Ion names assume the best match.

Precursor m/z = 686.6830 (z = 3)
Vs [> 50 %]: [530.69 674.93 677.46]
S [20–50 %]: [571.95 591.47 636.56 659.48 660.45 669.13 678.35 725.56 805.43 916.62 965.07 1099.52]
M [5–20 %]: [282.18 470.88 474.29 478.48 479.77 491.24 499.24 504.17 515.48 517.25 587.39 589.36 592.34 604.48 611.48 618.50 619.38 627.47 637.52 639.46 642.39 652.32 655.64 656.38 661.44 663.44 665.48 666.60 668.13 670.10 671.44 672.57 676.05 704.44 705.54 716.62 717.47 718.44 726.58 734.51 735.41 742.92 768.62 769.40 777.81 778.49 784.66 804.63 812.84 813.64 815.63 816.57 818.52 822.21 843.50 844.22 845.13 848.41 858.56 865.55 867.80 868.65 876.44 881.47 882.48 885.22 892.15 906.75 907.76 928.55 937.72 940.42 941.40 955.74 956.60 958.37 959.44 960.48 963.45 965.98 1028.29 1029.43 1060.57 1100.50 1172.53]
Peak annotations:
504.17	y5
591.47	y6
592.34	y6 13C
618.50	b12-H2O 2+
627.47	b12 2+
642.39	b6
669.13	b13-H2O 2+
704.44	y7
725.56	b14-H2O 2+
734.51	b14 2+
804.63	b16-H2O 2+
805.43	y8
822.21	y16 2+
876.44	y9
956.60	b19 2+ or y19-H2O 2+
Proposed sequence: QVSTPEEIAQVATISANGDK
Probability: 90%
Runners-up: none
Monoisotopic mass: 2057.0277 Da; Mass error: -0.2 ppm; Bonds covered: 7 of 19; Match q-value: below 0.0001; Neutral mass: 2057.027 Da

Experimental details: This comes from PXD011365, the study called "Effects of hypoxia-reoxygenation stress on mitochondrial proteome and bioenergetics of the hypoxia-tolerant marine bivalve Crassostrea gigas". Biological source: Magallana gigas. Conditions of this sample: material: gill mitochondria; extract: phosphoprotein-enriched mitochondrial proteins. The digestion used trypsin. The fragment scans are low resolution (about ±0.5 m/z).